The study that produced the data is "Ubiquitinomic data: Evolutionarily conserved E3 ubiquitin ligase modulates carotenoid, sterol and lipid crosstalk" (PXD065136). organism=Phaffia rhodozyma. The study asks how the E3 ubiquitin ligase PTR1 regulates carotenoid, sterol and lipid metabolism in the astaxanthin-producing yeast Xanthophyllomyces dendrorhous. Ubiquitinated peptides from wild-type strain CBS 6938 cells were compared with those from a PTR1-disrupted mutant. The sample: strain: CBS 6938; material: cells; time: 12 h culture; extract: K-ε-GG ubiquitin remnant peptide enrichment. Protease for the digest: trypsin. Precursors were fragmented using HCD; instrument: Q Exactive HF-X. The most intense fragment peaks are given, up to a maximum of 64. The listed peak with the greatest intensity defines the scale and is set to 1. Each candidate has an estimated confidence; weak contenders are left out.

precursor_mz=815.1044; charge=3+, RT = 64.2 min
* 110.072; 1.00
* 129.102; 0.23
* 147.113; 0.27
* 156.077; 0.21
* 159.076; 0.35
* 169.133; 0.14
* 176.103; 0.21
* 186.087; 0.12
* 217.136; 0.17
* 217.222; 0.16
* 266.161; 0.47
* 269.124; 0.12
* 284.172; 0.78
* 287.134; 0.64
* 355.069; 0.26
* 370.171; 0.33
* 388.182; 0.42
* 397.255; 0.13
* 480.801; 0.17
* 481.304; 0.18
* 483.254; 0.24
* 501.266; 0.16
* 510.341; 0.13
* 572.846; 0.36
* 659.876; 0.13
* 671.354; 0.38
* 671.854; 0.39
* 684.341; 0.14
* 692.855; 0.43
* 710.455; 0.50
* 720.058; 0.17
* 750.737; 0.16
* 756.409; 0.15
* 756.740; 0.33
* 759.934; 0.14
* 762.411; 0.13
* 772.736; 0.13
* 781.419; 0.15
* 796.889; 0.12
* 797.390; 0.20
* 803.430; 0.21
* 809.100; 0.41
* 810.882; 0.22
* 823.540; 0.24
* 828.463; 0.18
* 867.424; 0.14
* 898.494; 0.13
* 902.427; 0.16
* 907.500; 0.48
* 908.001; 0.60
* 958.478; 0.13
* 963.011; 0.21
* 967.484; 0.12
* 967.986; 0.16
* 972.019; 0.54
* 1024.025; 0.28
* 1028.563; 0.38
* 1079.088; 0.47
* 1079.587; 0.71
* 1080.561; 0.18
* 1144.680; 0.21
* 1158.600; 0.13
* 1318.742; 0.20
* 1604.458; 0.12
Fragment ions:
- 110.072: immonium H
- 284.172: y2
- 1079.587: y20(2+) iso1
- 287.134: b3
- 908.001: y17(2+) iso1
- 972.019: y18(2+)
- 710.455: y6
- 907.500: y17(2+)
- 1079.088: y20(2+)
- 266.161: y2-H2O
- 388.182: b4
- 809.100: precursor-H2O(3+)
- 1028.563: y19(2+)
- 572.846: y10(2+)
- 159.076: b2
- 370.171: b4-H2O
- 1024.025: b20(2+)
- 147.113: y1
- 483.254: b5-H2O
- 823.540: y7
- 129.102: y1-H2O
- 810.882: b16(2+)
- 1144.680: y10
- 963.011: y18-H2O(2+)
- 1318.742: y12
- 828.463: y15(2+)
- 1080.561: b21(2+)
- 481.304: y8(2+) iso1
- 480.801: y8(2+)
- 967.986: b19(2+) iso1
- 501.266: b5
- 902.427: b18-NH3(2+)
- 781.419: y22(3+)
- 867.424: b17(2+)
- 759.934: y14(2+)
- 397.255: y3
- 510.341: y4
- 958.478: b19-H2O(2+)
- 898.494: y17-H2O(2+)
- 659.876: y12(2+)
- 762.411: y21(3+)
- 967.484: b19(2+)
- 186.087: internal GQ
- 269.124: b3-H2O
Candidate sequences: {"TGQTLEGTHSISSPSHISLLIHK": "secure"}
Calculated mass: 2442.2867 Da
Intensity explained: 76%
Cleavages seen: 17 of 22
Protein match: DNA-dependent RNA polymerase I (A0A0F7SF69)
Residues: 117-139
Protein's organism: Phaffia rhodozyma